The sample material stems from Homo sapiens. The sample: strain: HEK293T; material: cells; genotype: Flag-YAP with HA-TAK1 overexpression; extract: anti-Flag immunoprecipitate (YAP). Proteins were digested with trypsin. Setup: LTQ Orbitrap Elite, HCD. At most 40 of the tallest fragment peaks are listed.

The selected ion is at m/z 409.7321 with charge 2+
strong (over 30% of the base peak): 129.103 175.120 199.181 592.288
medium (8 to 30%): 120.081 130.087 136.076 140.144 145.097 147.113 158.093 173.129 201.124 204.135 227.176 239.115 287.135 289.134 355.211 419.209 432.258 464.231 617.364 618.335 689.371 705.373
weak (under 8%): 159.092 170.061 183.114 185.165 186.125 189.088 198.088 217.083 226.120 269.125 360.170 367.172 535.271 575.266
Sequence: LLGASMAR - very high, 99%
Modifications: none
Formula: C34H63N11O10S
Theoretical neutral mass: 817.4480 Da
Precursor mass error: +2.0 ppm
Explained intensity: 43%
Bond coverage: 5 of 7
Protein match: Polypeptide N-acetylgalactosaminyltransferase-like 6 (GALNTL6, Q49A17)
Organism: Homo sapiens
Precursor neutral mass: 817.450 Da
Fragment assignments:
175.120 → y1+ +R
464.231 → y4+ +SMA
535.271 → y5+ +A
592.288 → y6+ +G
705.373 → y7+ +L
227.176 → b2+ +LL
158.093 → y1-NH3+
360.170 → y3-NH3+
575.266 → y6-NH3+
199.181 → a2+